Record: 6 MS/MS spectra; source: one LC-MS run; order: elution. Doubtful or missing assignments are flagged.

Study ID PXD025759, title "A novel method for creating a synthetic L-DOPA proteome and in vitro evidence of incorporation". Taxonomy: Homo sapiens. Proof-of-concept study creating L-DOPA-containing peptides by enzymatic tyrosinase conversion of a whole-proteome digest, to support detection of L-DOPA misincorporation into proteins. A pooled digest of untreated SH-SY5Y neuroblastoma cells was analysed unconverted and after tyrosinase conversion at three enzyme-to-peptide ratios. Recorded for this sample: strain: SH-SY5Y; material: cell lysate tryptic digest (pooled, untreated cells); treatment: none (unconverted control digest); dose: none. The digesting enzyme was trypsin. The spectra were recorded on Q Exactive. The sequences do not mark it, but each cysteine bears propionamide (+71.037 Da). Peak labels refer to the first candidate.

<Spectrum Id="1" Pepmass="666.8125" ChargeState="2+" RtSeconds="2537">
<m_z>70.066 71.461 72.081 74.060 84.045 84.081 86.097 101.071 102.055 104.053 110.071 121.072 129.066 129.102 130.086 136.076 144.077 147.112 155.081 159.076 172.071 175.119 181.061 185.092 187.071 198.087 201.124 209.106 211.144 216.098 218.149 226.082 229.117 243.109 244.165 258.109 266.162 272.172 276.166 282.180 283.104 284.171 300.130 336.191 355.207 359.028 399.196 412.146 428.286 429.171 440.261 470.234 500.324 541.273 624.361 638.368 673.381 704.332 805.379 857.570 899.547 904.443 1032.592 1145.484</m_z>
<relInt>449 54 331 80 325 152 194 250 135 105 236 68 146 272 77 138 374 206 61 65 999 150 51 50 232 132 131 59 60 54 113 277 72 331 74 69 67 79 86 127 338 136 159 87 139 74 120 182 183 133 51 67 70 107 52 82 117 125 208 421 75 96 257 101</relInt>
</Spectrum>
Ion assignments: 72.081: imm. V, 74.060: imm. T, 84.045: imm. E-H2O, 84.081: imm. K-NH3, 101.071: imm. Q, 102.055: imm. E, 110.071: imm. H, 129.066: internal AG, 129.102: y1-H2O, 130.086: y1-NH3, 136.076: imm. Y, 144.077: a1, 147.112: y1, 159.076: internal GE-CO, 172.071: b1, 187.071: internal GE, 201.124: internal VT, 226.082: b2-NH3, 229.117: internal EV, 243.109: b2, 258.109: internal AGE, 266.162: y2-H2O, 283.104: b3-NH3, 284.171: y2, 300.130: b3, 355.207: y3, 412.146: b4-NH3, 429.171: b4, 470.234: y4, 541.273: y5, 704.332: y6, 805.379: y7, 904.443: y8
Likeliest peptide: [Carbamyl]-QAGEVTYADAHK
Conf.: fairly confident, 85%
Close rivals: n/a

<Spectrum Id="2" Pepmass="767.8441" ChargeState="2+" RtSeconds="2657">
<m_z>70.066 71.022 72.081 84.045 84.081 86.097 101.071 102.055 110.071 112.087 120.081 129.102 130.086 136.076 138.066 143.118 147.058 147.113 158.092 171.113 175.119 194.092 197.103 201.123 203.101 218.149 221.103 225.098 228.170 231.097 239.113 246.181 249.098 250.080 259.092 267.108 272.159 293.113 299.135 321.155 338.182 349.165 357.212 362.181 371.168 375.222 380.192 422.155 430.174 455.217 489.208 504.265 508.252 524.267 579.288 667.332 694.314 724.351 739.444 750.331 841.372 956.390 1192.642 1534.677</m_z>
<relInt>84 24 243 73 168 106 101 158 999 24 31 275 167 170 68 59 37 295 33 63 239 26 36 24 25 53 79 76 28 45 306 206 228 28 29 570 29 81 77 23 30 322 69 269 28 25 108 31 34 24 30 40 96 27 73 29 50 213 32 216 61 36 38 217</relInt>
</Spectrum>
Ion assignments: 72.081: imm. V, 84.045: imm. E-H2O, 84.081: imm. K-NH3, 86.097: imm. L/I, 101.071: imm. Q, 102.055: imm. E, 110.071: imm. H, 129.102: y1-H2O, 130.086: y1-NH3, 136.076: imm. Y, 147.113: y1, 228.170: y2-H2O, 231.097: internal EE-CO, 239.113: a2, 246.181: y2, 249.098: b2-H2O, 259.092: internal EE, 267.108: b2, 293.113: internal YE, 357.212: y3-H2O, 362.181: b3-H2O, 375.222: y3, 380.192: b3, 422.155: internal YEE, 504.265: y4, 508.252: b4, 579.288: b5, 667.332: y5, 694.314: b6, 841.372: y6, 1534.677: p
Likeliest peptide: HELQAN[Deamidated]CYEEVK
Conf.: confident, 99%
Close rivals: n/a

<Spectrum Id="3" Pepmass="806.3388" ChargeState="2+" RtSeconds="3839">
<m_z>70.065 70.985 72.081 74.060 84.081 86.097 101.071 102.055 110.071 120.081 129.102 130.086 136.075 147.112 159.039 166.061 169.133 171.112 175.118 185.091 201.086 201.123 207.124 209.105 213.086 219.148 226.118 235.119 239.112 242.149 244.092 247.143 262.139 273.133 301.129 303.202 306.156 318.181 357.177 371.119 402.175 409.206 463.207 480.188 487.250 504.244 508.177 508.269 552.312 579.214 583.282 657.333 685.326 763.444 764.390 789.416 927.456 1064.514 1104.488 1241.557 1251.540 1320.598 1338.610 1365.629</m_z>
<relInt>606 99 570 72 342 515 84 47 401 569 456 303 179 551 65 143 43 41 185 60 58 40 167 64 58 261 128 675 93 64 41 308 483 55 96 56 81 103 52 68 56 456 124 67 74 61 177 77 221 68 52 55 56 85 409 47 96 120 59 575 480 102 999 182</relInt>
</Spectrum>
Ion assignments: 70.065: imm. P, 72.081: imm. V, 74.060: imm. T, 84.081: imm. K-NH3, 110.071: imm. H, 120.081: imm. F, 129.102: y1-H2O, 130.086: y1-NH3, 136.075: imm. Y, 147.112: y1, 159.039: b1, 185.091: internal DP-CO, 201.123: internal TV, 207.124: internal PH-CO, 213.086: internal DP, 219.148: internal VF-CO, 235.119: internal PH, 247.143: internal VF, 262.139: y2, 306.156: internal PHA, 371.119: b3, 409.206: y3, 508.177: b4, 508.269: y4, 579.214: b5, 1241.557: y10, 1320.598: y11-H2O, 1338.610: y11
Likeliest peptide: [Carbamyl]-DDPHACYSTVFDK
Conf.: fairly confident, 90%
Close rivals: n/a

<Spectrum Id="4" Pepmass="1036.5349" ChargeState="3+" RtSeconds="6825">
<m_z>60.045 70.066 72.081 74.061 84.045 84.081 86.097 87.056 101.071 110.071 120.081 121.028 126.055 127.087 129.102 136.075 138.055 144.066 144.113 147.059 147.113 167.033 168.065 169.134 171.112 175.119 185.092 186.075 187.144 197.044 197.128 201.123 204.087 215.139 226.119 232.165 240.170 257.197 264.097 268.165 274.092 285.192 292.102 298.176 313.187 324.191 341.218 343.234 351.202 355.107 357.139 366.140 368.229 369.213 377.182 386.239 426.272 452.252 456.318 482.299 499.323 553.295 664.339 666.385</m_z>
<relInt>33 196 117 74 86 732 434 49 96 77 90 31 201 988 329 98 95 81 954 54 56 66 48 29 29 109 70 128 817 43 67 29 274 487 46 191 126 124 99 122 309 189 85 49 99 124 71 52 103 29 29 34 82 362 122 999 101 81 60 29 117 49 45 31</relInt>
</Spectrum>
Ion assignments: no assignments
Likeliest peptide: no reliable match

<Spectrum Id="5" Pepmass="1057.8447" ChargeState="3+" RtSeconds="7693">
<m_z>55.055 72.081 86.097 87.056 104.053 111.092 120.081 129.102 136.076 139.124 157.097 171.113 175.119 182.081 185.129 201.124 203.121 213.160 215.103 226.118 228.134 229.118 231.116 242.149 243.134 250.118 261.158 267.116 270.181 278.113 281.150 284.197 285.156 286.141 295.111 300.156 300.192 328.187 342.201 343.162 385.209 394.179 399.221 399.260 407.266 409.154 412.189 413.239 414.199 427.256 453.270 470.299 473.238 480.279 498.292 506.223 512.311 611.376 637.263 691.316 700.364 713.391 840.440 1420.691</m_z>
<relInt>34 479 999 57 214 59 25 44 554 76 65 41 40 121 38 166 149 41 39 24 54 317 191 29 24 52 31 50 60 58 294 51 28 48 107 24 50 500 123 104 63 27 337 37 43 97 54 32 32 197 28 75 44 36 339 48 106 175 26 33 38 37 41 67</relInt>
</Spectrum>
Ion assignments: no assignments
Likeliest peptide: no confident match

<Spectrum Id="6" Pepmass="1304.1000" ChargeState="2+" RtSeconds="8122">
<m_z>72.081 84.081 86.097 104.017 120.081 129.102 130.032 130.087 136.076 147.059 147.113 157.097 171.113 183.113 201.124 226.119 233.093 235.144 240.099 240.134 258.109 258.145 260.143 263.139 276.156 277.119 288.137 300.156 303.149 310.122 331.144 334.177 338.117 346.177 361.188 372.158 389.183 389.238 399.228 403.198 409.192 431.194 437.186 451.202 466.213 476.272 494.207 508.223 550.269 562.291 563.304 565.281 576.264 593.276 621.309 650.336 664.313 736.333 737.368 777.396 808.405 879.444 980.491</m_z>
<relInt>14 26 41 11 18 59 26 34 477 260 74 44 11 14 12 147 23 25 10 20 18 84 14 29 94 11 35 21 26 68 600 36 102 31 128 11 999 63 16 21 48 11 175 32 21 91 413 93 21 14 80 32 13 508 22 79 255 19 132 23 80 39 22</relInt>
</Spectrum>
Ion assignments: 72.081: imm. V, 84.081: imm. K-NH3, 86.097: imm. L/I, 120.081: imm. F, 129.102: a1, 130.087: y1-NH3, 136.076: imm. Y, 147.113: y1, 157.097: b1, 171.113: internal VA, 183.113: internal SL-H2O, 201.124: internal SL, 235.144: internal YV-CO, 240.099: internal EQ-H2O, 258.109: internal EQ, 258.145: y2-H2O, 263.139: internal YV, 276.156: y2, 277.119: internal FE, 300.156: internal ALD, 303.149: a2, 310.122: internal CY-CO, 331.144: b2, 334.177: internal YVA, 338.117: internal CY, 389.238: y3, 437.186: internal CYV, 466.213: a3, 476.272: y4, 494.207: b3, 508.223: internal CYVA, 563.304: y5, 565.281: a4, 593.276: b4, 650.336: y6, 664.313: b5, 737.368: y7, 777.396: b6, 808.405: y8, 879.444: y9, 980.491: y10
Likeliest peptide: [Carbamyl]-LCYVALDFEQEMATAASSSSLEK
Conf.: fairly confident, 90%
Close rivals: n/a